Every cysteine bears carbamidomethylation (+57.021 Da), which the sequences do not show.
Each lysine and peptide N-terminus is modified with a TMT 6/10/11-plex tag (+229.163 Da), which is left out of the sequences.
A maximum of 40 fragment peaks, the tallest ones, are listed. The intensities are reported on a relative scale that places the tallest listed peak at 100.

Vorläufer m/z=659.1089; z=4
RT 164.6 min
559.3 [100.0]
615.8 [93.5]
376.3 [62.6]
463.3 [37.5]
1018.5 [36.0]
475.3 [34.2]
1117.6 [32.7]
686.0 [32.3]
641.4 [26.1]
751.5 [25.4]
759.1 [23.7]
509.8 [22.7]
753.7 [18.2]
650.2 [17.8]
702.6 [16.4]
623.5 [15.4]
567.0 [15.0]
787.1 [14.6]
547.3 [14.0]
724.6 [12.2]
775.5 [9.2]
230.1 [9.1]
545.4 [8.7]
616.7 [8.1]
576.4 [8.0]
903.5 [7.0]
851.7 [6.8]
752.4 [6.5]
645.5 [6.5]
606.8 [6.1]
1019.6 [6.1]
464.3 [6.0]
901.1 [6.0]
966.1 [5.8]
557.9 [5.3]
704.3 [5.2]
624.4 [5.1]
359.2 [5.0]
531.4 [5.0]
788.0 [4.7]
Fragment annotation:
ion	m/z
y1-17	359.2
y1	376.3
y2	463.3
y2+i	464.3
b7^2	509.8
y7^2	531.4
b3	547.3
b8^2 or y3-17	559.3
y8^2	567.0
y3	576.4
b9^2	615.8
y9^2	623.5
b11-18^2	686.0
y11^2	702.6
y4	704.3
b12^2	751.5
y12^2	759.1
b5	775.5
b13^2	787.1
b14^2	851.7
b15^2	901.1
b6	903.5
b7	1018.5
b7+i	1019.6
b8	1117.6
Rank 1: AMDLDQDVLSALAEVEQLSK
Certainty: 99%
Close rivals: none
Modifications: only the fixed ones; Elemental formula: C108[13C]8H195N25[15N]2O39S; Monoisotopic mass: 2632.4035 Da; Precursor error: +1.1 ppm; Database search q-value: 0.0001; Protein's organism: Homo sapiens; Observed mass: 2632.406 Da

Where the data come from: The analysed material came from Homo sapiens. Experimental condition: fraction: 5. The protein sample was treated with trypsin for digestion. Instrument used: Orbitrap Fusion Lumos. Fragmentation used: CID. Fragment masses are of low resolution, good to about 0.5 m/z.